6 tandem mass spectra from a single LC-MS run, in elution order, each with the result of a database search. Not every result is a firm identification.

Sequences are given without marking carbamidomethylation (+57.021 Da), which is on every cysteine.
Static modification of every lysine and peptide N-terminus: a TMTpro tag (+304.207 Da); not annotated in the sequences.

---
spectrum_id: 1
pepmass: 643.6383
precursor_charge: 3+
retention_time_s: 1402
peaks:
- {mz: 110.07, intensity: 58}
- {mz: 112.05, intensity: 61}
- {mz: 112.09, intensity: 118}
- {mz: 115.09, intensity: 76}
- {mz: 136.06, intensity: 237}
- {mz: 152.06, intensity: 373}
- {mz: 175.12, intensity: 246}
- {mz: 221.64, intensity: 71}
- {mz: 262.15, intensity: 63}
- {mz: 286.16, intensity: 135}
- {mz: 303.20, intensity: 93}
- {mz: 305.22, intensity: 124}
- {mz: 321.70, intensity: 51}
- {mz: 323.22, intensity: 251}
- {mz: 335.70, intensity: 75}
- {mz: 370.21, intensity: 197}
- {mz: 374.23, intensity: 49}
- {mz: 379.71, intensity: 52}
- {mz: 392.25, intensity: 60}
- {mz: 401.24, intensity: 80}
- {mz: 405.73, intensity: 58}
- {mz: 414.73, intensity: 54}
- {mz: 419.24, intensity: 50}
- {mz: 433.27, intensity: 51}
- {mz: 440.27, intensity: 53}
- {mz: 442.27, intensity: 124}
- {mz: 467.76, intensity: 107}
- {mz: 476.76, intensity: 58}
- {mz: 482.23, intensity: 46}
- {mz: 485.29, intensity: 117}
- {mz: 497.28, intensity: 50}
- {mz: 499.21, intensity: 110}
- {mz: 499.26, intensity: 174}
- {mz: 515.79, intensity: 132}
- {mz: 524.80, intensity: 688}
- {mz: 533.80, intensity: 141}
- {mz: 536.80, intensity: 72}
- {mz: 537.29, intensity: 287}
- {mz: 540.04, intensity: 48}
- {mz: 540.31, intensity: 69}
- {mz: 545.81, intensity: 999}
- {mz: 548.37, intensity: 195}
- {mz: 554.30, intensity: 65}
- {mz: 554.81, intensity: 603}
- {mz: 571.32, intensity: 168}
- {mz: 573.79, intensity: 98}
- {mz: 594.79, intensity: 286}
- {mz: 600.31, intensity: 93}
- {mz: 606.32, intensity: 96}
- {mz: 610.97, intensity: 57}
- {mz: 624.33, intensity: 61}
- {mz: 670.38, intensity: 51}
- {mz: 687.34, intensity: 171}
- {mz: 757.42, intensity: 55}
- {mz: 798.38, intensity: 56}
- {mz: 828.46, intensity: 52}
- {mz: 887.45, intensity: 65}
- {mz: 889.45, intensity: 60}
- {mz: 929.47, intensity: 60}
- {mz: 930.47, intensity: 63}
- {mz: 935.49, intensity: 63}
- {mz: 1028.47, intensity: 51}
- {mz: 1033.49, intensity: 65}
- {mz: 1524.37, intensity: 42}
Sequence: HEVSASTQSTPAS[+79.9663]SR
Estimated confidence: more likely than not
Also possible: HEVSASTQSTPASS[+79.9663]R - less likely; HEVSASTQST[+79.9663]PASSR - less likely
Assigned peaks (top candidate): 175.12 is y1; 262.15 is y2; 442.27 is b1; 221.64 is b1^2; 571.32 is b2; 286.16 is b2^2; 670.38 is b3; 335.70 is b3^2; 757.42 is b4; 828.46 is b5; 414.73 is b5^2; 499.26 is y5-98; 600.31 is y6-98; 687.34 is y7-98; 370.21 is b4-18^2; 405.73 is b5-18^2; 110.07 is imm H; 112.09 is imm R-17; 305.22 is tag ion

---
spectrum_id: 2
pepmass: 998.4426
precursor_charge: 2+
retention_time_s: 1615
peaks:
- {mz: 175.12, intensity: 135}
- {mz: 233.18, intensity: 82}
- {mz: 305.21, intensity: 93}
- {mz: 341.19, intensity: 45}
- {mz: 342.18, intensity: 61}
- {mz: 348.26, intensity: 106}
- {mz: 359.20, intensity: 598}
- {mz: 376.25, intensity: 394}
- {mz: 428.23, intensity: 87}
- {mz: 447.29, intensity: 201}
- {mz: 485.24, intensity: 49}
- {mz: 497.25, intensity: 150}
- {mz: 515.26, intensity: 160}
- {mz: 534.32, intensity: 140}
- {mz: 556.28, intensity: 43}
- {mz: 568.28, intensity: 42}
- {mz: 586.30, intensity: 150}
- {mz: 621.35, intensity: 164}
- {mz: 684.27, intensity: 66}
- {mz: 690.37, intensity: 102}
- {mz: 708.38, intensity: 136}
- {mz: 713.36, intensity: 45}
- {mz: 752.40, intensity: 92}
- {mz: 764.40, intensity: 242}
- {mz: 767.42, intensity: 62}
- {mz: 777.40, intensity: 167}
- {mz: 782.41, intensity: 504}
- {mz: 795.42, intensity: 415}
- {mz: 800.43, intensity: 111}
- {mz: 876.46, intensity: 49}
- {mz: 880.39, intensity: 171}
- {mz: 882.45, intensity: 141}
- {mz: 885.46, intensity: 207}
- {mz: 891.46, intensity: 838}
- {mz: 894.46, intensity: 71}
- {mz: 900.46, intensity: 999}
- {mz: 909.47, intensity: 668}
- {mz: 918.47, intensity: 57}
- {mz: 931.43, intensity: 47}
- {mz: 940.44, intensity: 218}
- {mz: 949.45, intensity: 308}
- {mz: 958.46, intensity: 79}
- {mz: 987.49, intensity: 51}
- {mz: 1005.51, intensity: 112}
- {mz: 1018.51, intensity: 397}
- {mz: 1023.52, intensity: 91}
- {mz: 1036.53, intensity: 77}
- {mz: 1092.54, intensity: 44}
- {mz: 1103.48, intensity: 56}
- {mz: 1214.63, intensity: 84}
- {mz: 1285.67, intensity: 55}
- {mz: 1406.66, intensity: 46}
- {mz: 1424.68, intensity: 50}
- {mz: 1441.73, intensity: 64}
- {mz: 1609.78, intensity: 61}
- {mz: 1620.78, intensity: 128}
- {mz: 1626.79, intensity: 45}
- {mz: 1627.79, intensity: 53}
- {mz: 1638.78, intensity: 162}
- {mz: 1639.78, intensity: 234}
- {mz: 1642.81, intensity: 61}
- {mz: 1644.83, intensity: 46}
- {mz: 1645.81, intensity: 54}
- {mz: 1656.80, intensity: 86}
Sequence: AASSSSPGS[+79.9663]PVASS[+79.9663]PSR
Estimated confidence: highly likely
Also possible: n/a
Mods: phosphorylation on S9 and phosphorylation on S14
Assigned peaks: 175.12 is y1; 359.20 is y3; 684.27 is y6; 880.39 is y8; 376.25 is b1; 447.29 is b2; 534.32 is b3; 621.35 is b4; 708.38 is b5; 795.42 is b6; 341.19 is y3-18; 342.18 is y3-17; 428.23 is y4-98; 515.26 is y5-98; 586.30 is y6-98; 782.41 is y8-98; 1103.48 is y11-98; 690.37 is b5-18; 777.40 is b6-18; 1018.51 is b9-98; 1214.63 is b11-98; 1285.67 is b12-98; 348.26 is a1; 767.42 is a6; 949.45 is precursor-98^2; 305.21 is tag ion

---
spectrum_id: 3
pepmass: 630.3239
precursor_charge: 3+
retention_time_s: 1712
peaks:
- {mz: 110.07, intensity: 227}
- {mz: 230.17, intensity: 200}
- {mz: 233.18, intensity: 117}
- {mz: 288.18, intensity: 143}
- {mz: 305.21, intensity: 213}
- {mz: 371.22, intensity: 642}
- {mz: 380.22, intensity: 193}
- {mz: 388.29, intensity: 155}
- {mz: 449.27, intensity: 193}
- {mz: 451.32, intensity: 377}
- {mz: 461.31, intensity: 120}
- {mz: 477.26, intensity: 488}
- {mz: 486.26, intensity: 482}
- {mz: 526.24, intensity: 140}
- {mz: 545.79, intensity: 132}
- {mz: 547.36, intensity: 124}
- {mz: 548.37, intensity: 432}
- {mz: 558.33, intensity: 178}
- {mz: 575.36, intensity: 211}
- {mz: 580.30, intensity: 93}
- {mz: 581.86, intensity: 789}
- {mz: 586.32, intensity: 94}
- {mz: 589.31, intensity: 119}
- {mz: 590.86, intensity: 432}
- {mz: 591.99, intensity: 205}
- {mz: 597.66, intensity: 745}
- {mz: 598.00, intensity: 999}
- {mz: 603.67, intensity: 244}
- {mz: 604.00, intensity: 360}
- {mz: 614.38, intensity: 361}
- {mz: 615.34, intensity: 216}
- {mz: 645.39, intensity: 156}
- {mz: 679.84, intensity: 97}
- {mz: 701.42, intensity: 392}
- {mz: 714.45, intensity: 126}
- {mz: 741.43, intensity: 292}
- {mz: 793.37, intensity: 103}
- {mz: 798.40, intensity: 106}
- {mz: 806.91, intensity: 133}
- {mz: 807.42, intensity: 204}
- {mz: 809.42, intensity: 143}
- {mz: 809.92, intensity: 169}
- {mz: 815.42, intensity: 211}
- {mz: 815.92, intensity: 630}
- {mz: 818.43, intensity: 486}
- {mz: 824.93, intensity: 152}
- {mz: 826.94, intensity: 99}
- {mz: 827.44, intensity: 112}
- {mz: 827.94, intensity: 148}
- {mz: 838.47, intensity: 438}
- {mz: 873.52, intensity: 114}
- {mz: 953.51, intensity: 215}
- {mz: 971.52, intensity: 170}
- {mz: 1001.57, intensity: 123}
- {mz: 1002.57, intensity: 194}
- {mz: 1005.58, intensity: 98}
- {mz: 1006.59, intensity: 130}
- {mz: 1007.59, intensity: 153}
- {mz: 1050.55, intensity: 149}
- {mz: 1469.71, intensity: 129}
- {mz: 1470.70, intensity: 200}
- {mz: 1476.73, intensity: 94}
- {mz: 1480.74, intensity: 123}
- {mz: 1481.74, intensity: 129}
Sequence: RNPS[+79.9663]PDHSYK
Estimated confidence: almost certain
Also possible: n/a
Mods: phosphorylation on S4
Assigned peaks: 451.32 is y1; 614.38 is y2; 701.42 is y3; 838.47 is y4; 477.26 is y5^2; 1050.55 is y6; 461.31 is b1; 575.36 is b2; 288.18 is b2^2; 526.24 is b6^2; 558.33 is b2-17; 741.43 is b4-98; 371.22 is b4-98^2; 545.79 is b7-98^2; 589.31 is b8-98^2; 547.36 is a2; 597.66 is precursor-98^3; 110.07 is imm H; 305.21 is tag ion; 598.00 is precursor-98^3 iso1

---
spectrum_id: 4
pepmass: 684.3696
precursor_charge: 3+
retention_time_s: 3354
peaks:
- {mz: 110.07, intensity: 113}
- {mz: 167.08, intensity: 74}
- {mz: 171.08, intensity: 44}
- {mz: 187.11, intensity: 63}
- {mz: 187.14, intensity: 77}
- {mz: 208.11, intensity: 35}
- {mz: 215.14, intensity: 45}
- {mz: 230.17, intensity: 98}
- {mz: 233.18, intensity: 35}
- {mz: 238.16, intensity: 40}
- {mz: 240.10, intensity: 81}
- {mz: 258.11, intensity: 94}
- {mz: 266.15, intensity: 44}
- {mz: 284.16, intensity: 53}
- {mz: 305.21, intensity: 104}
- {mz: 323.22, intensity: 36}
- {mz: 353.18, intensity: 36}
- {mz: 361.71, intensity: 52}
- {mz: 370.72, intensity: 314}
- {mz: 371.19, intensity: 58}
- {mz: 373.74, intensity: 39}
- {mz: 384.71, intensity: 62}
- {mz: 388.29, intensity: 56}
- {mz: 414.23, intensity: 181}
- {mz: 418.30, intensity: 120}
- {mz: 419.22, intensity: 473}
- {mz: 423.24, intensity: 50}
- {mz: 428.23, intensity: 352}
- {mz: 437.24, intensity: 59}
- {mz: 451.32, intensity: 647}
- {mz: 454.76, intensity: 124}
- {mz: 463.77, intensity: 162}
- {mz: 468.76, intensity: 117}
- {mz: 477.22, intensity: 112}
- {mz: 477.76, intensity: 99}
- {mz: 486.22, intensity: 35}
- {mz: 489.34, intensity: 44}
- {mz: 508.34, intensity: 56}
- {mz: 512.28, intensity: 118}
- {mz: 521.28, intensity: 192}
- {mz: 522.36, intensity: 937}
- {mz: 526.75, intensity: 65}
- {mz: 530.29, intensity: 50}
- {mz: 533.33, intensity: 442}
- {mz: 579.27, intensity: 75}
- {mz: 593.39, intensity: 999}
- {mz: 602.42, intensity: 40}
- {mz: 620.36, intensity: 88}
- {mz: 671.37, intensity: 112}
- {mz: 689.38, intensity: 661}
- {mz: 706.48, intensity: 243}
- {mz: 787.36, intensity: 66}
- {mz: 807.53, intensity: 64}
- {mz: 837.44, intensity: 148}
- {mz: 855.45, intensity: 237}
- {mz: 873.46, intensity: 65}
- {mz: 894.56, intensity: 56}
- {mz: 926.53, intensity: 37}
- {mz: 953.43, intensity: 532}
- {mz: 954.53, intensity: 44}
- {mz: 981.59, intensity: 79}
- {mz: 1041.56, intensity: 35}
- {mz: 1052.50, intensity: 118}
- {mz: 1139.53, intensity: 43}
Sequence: LDSS[+79.9663]PSVSSTLAAK
Estimated confidence: almost certain
Also possible: n/a
Mods: phosphorylation on S4
Assigned peaks: 451.32 is y1; 522.36 is y2; 593.39 is y3; 706.48 is y4; 807.53 is y5; 894.56 is y6; 981.59 is y7; 418.30 is b1; 533.33 is b2; 620.36 is b3; 787.36 is b4; 689.38 is b4-98; 873.46 is b6-98; 953.43 is b6-18; 1052.50 is b7-18; 1139.53 is b8-18; 187.11 is internal SV; 187.14 is internal TL-28; 215.14 is internal TL; 266.15 is internal PSV-18; 284.16 is internal PSV; 371.19 is internal PSVS; 305.21 is tag ion

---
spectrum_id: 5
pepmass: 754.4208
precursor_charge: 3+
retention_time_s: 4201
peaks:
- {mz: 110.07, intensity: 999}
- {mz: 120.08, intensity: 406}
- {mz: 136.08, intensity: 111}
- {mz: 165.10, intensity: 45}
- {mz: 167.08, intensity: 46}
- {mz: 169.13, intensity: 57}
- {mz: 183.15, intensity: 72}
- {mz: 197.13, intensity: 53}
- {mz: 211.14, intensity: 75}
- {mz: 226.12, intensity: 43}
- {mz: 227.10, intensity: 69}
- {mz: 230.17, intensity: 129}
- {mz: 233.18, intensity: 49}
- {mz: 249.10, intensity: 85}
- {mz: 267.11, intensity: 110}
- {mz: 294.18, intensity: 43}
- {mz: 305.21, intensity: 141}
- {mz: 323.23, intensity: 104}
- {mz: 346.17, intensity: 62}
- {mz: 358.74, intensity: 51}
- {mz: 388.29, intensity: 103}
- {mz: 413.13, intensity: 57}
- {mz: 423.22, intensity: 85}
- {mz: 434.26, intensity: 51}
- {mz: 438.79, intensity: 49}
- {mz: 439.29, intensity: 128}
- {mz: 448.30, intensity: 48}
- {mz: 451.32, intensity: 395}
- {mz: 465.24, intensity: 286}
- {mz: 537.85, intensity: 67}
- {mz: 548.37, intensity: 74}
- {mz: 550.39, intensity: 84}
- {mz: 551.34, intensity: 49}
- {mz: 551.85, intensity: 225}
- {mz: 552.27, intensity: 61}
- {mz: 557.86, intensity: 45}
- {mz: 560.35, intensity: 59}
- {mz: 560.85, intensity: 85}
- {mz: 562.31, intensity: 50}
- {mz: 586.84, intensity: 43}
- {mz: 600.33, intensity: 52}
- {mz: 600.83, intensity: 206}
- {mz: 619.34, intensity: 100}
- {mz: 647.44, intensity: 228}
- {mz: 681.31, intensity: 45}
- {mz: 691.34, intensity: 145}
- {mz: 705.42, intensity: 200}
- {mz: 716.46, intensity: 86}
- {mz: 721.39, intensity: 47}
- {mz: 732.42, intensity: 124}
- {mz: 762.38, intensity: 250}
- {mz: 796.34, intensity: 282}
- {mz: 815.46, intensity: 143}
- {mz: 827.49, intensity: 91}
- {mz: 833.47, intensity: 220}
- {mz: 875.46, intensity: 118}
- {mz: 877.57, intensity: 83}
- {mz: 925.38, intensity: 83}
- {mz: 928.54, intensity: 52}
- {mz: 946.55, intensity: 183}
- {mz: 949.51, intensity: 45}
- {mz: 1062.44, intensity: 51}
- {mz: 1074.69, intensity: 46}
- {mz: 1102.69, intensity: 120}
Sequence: EQGLTLPLYQS[+79.9663]PVK
Estimated confidence: almost certain
Also possible: n/a
Mods: phosphorylation on S11
Assigned peaks: 451.32 is y1; 550.39 is y2; 647.44 is y3; 434.26 is b1; 562.31 is b2; 619.34 is b3; 732.42 is b4; 833.47 is b5; 946.55 is b6; 716.46 is y4-98; 358.74 is y4-98^2; 815.46 is b5-18; 928.54 is b6-18; 136.08 is imm Y; 305.21 is tag ion

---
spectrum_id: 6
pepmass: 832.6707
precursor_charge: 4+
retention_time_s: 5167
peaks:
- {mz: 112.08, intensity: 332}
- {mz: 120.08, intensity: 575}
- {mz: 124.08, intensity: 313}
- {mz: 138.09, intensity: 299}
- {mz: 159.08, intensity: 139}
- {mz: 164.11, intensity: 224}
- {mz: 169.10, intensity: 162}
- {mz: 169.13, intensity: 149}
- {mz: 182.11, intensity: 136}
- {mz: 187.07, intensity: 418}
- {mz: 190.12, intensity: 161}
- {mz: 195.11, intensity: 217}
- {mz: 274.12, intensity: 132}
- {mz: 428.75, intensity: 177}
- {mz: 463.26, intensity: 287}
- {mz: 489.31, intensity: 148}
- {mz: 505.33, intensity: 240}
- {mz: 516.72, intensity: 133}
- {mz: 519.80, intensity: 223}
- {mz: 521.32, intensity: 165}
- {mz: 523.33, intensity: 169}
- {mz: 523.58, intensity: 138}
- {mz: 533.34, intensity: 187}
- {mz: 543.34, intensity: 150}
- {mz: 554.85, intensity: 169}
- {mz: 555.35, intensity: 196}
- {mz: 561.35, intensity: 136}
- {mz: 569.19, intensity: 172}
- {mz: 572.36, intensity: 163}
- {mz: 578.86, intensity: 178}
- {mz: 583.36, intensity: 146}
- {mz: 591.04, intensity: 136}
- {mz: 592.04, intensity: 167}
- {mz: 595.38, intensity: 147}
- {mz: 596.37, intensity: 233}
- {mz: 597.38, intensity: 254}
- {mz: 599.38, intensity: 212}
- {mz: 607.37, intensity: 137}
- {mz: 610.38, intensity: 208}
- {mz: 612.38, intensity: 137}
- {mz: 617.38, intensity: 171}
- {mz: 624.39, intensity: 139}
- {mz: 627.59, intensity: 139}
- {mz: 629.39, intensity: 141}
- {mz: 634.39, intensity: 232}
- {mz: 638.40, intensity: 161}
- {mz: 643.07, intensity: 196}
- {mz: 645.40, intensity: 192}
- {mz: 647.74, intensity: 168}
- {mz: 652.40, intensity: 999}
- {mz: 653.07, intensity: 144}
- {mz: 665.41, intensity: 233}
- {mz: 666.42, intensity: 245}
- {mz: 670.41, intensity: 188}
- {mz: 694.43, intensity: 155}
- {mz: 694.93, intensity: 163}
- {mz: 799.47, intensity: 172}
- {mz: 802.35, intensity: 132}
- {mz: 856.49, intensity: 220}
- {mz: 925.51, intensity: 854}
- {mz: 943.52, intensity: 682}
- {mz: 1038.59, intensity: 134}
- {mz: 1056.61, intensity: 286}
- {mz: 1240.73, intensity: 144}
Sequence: SLFFGSILAPVRSPQGPS[+79.9663]PVLAEDSEGEG
Estimated confidence: about even
Also possible: SLFFGSILAPVRS[+79.9663]PQGPSPVLAEDSEGEG - less likely; SLFFGSILAPVRSPQGPSPVLAEDS[+79.9663]EGEG - less likely
Assigned peaks (top candidate): 505.33 is b2; 652.40 is b3; 799.47 is b4; 856.49 is b5; 943.52 is b6; 1056.61 is b7; 1240.73 is b9; 187.07 is y2-18; 634.39 is b3-18; 925.51 is b6-18; 1038.59 is b7-18; 120.08 is imm F

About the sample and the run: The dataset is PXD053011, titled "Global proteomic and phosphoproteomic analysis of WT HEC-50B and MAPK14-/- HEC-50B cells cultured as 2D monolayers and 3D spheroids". This one is from Homo sapiens. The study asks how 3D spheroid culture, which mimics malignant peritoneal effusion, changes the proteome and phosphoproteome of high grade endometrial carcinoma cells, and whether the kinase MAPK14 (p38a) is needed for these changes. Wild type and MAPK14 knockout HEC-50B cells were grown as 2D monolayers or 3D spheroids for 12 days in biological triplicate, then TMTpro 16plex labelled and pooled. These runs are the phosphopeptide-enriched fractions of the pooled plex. The sample: strain: HEC-50B; material: cells; time: 12 days culture; extract: phosphopeptides (Fe-NTA enrichment); mixed conditions: wild type and MAPK14 knockout, 2D monolayer and 3D spheroid; fraction: 4. The digesting enzyme was trypsin. Instrument used: Orbitrap Exploris 480. Fragmentation used: HCD.